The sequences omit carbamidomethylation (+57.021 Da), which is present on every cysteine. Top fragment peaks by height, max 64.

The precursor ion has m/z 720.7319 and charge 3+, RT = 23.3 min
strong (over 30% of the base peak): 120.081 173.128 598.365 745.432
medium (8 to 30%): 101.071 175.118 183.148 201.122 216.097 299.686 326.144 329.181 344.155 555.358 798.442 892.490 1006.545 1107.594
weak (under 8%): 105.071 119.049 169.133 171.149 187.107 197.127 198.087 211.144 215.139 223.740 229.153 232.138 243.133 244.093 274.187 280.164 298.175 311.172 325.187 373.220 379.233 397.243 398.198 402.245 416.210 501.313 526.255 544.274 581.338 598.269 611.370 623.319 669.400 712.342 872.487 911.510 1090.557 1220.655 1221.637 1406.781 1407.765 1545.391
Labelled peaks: y1 +R at 175.118, y2 +V at 274.187, y3 +Q at 402.245, y4 +V at 501.313, y5 +P at 598.365, y5++ at 299.686, y6 +F at 745.432, y6++ at 373.220, y7 +F at 892.490, y8 +N at 1006.545, y9 +T at 1107.594, y12 +SVI at 1406.781, b2 +SI at 201.122, b3 +Q at 329.181, b4 +S at 416.210, b5 +Q at 544.274, y5-NH3 at 581.338, y9-NH3 at 1090.557, b3-H2O at 311.172, b4-H2O at 398.198, b5-H2O at 526.255, b6-H2O at 623.319, a2 at 173.128, int(PV-CO) at 169.133, int(PI-CO) at 183.148, int(SV) at 187.107, int(PV) at 197.127, int(QS-H2O) at 198.087, int(PI) at 211.144, int(IT) at 215.139, int(QS) at 216.097, int(PIS-H2O) at 280.164, int(PIS) at 298.175, int(PVQ) at 325.187, int(QSQ-H2O) at 326.144, int(QSQ) at 344.155, int(PISV) at 397.243, int(PISVIT) at 611.370, imm(Q) at 101.071, imm(F) at 120.081
Proposed sequence: SIQSQPISVITNFFPVQVR
Estimated confidence: 0.99
Close rivals: -
Modifications: none
Formula: C99H158N26O28
Theoretical neutral mass: 2159.1739 Da
Share of listed intensity explained: 85%
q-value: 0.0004
From protein: Argonaut-like protein (agnA, Q7KWS3)
Protein positions: 253-271
Species: Dictyostelium discoideum
Residues whose order the peaks leave open: S1-I2, P6-I7, S8-I10

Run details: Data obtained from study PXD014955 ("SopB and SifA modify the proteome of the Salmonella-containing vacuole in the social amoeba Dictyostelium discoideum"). Species in the dataset: Dictyostelium discoideum and Salmonella enterica subsp. enterica serovar Typhimurium str. 14028S. Sample conditions: fraction: gel slice 3. enzyme=trypsin. MS instrument: Q Exactive | fragmentation: HCD.